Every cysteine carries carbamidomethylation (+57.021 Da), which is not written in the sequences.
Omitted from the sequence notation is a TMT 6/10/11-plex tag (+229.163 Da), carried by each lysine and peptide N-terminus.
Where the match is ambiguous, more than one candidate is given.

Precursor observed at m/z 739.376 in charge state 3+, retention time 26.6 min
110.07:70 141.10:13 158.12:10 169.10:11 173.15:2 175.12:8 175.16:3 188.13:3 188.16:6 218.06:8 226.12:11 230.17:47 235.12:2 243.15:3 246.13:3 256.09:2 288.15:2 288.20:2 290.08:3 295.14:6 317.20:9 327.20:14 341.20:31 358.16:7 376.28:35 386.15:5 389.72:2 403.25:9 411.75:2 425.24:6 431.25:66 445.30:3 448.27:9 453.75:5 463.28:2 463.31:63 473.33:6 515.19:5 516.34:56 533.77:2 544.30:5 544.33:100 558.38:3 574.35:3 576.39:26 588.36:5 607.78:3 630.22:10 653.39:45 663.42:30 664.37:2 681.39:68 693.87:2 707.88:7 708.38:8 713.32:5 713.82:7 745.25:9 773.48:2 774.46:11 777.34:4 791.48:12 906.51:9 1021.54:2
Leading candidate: SNLHPAGCEDDQSLSK, probability 99%
Mods: only the fixed ones; Elemental formula: C86[13C]8H152N24[15N]2O33S; Intensity explained: 85%; Bonds covered: 14 of 15; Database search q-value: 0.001; Source protein: Folliculin (Flcn, Q8QZS3); Location: 447-462; Taxon: Mus musculus; Order not shown by the fragments: none
Peaks accounted for:
imm(H): 110.07
PA-CO internal: 141.10
PA internal: 169.10
GC internal: 218.06
PAG internal: 226.12
intact tag: 230.17
HP internal: 235.12
CE internal: 290.08
b1: 317.20
b4^2+: 341.20
y1: 376.28
PAGC internal: 386.15
b5^2+: 389.72
a2: 403.25
b6^2+: 425.24
b2: 431.25
y2-H2O: 445.30
b7^2+: 453.75
y2: 463.31
PAGCE internal: 515.19
a3: 516.34
b8^2+: 533.77
b3: 544.33
y3-H2O: 558.38
y3: 576.39
PAGCED internal: 630.22
a4: 653.39
y4: 663.42
b4-NH3: 664.37
b4: 681.39
b11^2+: 713.32
b11^2+ M+1: 713.82
y5-H2O: 773.48
y5-NH3: 774.46
b12^2+: 777.34
y5: 791.48
y7: 1021.54

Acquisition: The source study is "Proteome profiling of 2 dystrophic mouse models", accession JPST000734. Biological source: Mus musculus. Experimental condition: strain: C57BL/6 background; material: tibialis anterior muscle; health: mixed: healthy and Duchenne muscular dystrophy models; time: 16 weeks of age; multiplexed genotypes: wild type, mdx, mdx52 (3 mice each); fraction: IEF fraction 54. For digestion, trypsin was used. For these measurements the instrument was Q Exactive and fragmentation was done by HCD.